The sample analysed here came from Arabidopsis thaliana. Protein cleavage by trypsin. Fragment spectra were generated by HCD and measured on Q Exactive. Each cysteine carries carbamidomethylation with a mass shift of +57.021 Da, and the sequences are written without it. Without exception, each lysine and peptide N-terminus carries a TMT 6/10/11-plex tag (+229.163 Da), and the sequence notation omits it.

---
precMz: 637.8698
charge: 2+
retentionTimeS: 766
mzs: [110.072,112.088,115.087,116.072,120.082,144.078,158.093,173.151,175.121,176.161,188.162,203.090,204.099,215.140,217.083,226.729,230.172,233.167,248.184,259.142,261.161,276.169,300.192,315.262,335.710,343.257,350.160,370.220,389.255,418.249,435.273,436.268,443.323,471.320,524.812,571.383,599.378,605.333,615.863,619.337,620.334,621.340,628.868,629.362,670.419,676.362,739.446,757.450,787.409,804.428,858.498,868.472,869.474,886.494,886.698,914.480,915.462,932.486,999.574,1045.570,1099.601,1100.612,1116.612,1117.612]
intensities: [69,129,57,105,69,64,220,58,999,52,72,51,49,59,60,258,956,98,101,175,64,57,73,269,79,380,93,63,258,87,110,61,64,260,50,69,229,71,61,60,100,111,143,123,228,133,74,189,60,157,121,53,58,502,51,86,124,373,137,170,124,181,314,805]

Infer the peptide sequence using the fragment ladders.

For the precursor at m/z 637.8698 in charge state 2+, the neutral mass is 1273.725 Da.

y series read C-terminus first; origin at water plus a proton (19.018):
y1 175.121: +156.103 = R
y2 276.169: +101.048 = T
y3 389.255: +113.086 = L/I
y5 605.333: +216.078 = maybe D + T, or E + S; order not shown
y6 676.362: +71.029 = A
y7 804.428: +128.066 = Q
y8 932.486: +128.058 = Q
Remaining mass between the last y ion and MH+: 342.25 = L/I with the terminal +229.16

b ladder, starting at 1.007 for a proton, read from the N-terminus:
b1 343.257: +342.250 = L/I with the terminal +229.16
b2 471.320: +128.063 = Q
b3 599.378: +128.058 = Q
b4 670.419: +71.041 = A
b5 757.450: +87.031 = S
b6 886.494: +129.044 = E
b7 999.574: +113.080 = L/I
b8 1100.612: +101.038 = T
Gap from the last b ion to MH+ - H2O: 156.11 = R

Peptide match LQQASELTR; calc. mass 1273.719 Da. The masses do not tell L from I, so that choice is not read from the ladders.

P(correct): 0.99
What each peak is:
- imm(R-NH3), 112.088
- y(1)-NH3, 158.093
- y(1), 175.121
- int. LT, 215.140
- int. SE, 217.083
- whole tag, 230.172
- y(2)-NH3, 259.142
- y(2), 276.169
- a(1), 315.262
- b(1), 343.257
- y(3), 389.255
- a(2), 443.323
- b(2), 471.320
- a(3), 571.383
- b(3), 599.378
- y(5), 605.333
- prec-H2O 2+, 628.868
- prec-NH3 2+, 629.362
- b(4), 670.419
- y(6), 676.362
- b(5)-H2O, 739.446
- b(5), 757.450
- y(7)-NH3, 787.409
- y(7), 804.428
- a(6), 858.498
- b(6)-H2O, 868.472
- b(6)-NH3, 869.474
- b(6), 886.494
- y(8)-H2O, 914.480
- y(8)-NH3, 915.462
- y(8), 932.486
- b(7), 999.574
- b(8), 1100.612